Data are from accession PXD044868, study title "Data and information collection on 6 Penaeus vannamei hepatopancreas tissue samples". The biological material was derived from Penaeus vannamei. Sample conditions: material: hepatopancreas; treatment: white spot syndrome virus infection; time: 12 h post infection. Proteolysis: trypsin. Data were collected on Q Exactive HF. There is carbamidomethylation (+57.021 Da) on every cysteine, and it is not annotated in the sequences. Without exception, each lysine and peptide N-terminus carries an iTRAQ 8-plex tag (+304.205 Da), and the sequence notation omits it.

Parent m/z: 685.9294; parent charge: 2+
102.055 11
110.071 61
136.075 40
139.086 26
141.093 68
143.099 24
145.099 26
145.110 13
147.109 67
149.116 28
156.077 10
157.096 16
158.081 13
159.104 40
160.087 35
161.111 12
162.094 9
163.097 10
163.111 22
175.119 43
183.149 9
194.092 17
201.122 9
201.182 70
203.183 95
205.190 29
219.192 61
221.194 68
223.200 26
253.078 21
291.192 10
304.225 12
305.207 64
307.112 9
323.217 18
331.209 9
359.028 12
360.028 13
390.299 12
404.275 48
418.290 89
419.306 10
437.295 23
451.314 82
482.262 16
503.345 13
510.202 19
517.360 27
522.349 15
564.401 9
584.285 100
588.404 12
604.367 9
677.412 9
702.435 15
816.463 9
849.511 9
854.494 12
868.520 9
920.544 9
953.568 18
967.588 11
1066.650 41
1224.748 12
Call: IVANFAK
How sure: very strong, 99%
Monoisotopic mass: 1369.8543 Da
Precursor error: -7.3 ppm
Bond coverage: 6 of 6
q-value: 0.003
Protein match: Chitin-binding type-4 domain-containing protein (C7M84_002279, A0A3R7QUR6)
Taxon: Penaeus vannamei
Precursor neutral mass: 1369.844 Da
Stretches of unproven order: none
Annotated peaks:
- 451.314: y_1
- 522.349: y_2
- 854.494: y_5
- 953.568: y_6
- 418.290: b_1
- 517.360: b_2
- 588.404: b_3
- 702.435: b_4
- 849.511: b_5
- 920.544: b_6
- 390.299: a_1
- 677.412: p-NH3++